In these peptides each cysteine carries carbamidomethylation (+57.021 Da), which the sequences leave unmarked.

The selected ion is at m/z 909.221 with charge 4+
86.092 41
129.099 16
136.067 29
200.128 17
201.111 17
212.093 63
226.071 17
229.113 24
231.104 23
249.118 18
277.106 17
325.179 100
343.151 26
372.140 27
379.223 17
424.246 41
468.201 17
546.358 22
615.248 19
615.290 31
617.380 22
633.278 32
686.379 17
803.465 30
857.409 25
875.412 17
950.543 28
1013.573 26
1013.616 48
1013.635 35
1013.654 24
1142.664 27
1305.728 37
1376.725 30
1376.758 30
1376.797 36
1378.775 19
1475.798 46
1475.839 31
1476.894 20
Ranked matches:
1. EFLNEQLENIDLNYPNLVVAYEPIWAIGTKK (confidence 0.90)
Mods: none; Monoisotopic mass: 3632.8767 Da; Share of listed intensity explained: 24%; Bonds covered: 8 of 30; Organism: Helicobacter pylori; Order not shown by the fragments: E1-E5, Q6-V18, P23-I24, W25-A26, I27-K31
Fragment annotation: y5 (546.358); b5 (633.278); y7 (803.465); b7-NH3 (857.409); y9 (1013.616); y10 (1142.664); y11 (1305.728); y12 (1376.758); y13 (1475.839)

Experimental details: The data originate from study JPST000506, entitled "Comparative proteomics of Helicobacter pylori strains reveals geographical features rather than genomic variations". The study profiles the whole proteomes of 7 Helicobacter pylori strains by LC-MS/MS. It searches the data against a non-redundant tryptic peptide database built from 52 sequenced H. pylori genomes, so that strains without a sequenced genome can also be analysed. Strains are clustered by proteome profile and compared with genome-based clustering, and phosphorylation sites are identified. Conditions of this sample: organism: Helicobacter pylori. Enzyme used for proteolysis: trypsin.